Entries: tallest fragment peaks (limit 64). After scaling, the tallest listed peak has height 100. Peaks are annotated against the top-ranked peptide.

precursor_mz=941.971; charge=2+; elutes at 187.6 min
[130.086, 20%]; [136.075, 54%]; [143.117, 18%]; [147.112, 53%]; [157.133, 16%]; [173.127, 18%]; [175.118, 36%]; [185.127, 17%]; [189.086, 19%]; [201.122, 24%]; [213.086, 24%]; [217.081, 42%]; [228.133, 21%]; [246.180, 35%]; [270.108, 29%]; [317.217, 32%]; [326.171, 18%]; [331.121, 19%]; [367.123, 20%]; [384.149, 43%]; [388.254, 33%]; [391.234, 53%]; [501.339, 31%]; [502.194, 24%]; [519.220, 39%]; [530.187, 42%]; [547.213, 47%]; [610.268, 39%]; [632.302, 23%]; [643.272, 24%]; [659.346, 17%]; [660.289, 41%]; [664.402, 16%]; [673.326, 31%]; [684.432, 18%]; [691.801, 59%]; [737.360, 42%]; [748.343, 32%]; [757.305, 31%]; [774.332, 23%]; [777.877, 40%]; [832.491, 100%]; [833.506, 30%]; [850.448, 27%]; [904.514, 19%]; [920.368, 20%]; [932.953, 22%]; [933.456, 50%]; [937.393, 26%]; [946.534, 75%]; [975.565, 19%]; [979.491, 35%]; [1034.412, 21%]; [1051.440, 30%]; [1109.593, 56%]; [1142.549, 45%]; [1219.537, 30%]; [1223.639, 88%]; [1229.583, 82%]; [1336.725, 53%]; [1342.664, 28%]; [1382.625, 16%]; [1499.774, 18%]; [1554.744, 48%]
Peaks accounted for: {"130.086": "y1-NH3", "136.075": "imm. Y", "147.112": "y1", "157.133": "int(LA-CO)", "185.127": "int(LA)", "228.133": "int(LN)", "246.180": "y2", "270.108": "b3", "317.217": "y3", "367.123": "b4-NH3", "384.149": "b4", "388.254": "y4", "501.339": "y5", "519.220": "a5", "530.187": "b5-NH3", "547.213": "b5", "632.302": "a6", "643.272": "b6-NH3", "660.289": "b6", "664.402": "y6", "757.305": "b7-NH3", "774.332": "b7", "832.491": "y8", "920.368": "b8-NH3", "932.953": "precursor-H2O++", "933.456": "precursor-NH3++", "937.393": "b8", "946.534": "y9", "1034.412": "b9-NH3", "1051.440": "b9", "1109.593": "y10", "1219.537": "b11", "1223.639": "y11", "1336.725": "y12", "1499.774": "y13"}
Rank 1: PGDNYLNYNPAYLAAVK - 50% or PGDNYLNYNPAYIAAVK - 50%
Mass alone cannot separate the I and L versions.
Precursor neutral mass: 1881.927 Da

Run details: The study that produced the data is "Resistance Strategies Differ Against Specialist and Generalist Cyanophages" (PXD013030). Conditions of this sample: organism: Synechococcus; treatment: cyanophage infection. Protein digestion was performed with trypsin. The spectra come from Q Exactive, and fragmentation was by HCD.